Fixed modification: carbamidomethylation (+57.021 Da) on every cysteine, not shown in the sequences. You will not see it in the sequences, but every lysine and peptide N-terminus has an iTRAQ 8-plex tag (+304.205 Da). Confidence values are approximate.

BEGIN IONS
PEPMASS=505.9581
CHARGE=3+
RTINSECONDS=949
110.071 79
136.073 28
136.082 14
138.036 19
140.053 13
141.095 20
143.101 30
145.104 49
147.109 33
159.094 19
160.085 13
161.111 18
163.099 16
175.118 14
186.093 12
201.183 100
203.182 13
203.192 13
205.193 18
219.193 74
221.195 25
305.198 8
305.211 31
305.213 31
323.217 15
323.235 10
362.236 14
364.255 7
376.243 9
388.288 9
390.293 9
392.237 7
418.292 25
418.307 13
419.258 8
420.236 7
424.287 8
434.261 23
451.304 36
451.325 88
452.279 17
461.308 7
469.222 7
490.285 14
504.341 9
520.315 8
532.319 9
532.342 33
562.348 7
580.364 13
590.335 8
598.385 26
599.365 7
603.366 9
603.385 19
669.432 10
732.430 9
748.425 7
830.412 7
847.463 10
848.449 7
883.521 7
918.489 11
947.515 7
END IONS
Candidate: INAEDAFK
Posterior probability: 0.99
Alternative assignments: none
PTMs: only the fixed ones
Elemental formula: C54[13C]14H110N16[15N]2O20
Calculated mass: 1514.8554 Da
Precursor mass error: -1.9 ppm
Matched intensity: 20%
Backbone bonds with an ion: 7 of 7
Observed mass: 1514.852 Da
Residues whose order the peaks leave open: none
Fragment assignments: {"451.325": "y1", "532.342": "b2", "598.385": "y2", "418.292": "b1", "603.385": "b3", "918.489": "b6", "669.432": "y3", "847.463": "b5", "732.430": "b4", "504.341": "a2", "830.412": "b5-NH3"}

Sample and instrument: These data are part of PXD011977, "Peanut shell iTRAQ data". The sample originates from Arachis hypogaea. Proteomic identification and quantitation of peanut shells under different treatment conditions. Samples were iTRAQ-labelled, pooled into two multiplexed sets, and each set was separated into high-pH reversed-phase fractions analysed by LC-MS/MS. Peptides were generated by digestion with trypsin. The instrument was TripleTOF 5600.